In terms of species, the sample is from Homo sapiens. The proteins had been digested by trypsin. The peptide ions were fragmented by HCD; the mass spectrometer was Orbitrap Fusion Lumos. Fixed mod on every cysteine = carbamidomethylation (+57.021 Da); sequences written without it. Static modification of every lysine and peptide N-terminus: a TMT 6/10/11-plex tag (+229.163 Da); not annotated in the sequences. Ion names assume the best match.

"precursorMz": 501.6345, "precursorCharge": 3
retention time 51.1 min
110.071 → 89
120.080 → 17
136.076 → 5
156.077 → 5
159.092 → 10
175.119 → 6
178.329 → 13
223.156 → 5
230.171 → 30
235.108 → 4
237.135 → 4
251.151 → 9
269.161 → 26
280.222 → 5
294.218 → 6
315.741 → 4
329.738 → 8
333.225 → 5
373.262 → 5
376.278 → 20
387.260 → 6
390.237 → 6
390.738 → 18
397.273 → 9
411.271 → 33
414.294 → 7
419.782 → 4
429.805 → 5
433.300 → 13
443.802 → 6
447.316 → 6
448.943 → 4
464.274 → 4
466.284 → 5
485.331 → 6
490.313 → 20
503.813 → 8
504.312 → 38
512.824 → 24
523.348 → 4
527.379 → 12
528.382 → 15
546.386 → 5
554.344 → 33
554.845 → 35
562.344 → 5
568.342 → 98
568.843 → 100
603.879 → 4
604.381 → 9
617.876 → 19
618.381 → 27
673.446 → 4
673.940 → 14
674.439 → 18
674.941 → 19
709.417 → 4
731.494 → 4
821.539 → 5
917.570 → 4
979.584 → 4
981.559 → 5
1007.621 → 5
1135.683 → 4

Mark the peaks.
269.161 -> y2 +HL, 294.218 -> b1++ +K, 329.738 -> b2++ +A, 821.539 -> b3 +Y, 411.271 -> b3++, 1007.621 -> b4 +W, 504.312 -> b4++, 1135.683 -> b5 +Q, 568.342 -> b5++, 617.876 -> b6++ +V, 251.151 -> y2-H2O, 110.071 -> imm(H), 136.076 -> imm(Y), 159.092 -> imm(W), 230.171 -> cleaved tag, 568.843 -> b5++ 13C, 618.381 -> b6++ 13C

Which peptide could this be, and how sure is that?
KAYWQVHL, strong

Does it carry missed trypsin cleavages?
1 (after K1).

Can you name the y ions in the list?
y2.

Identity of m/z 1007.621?
m/z 1007.621 is assigned as b4, that is, the first 4 residues (KAYW), charge 1+.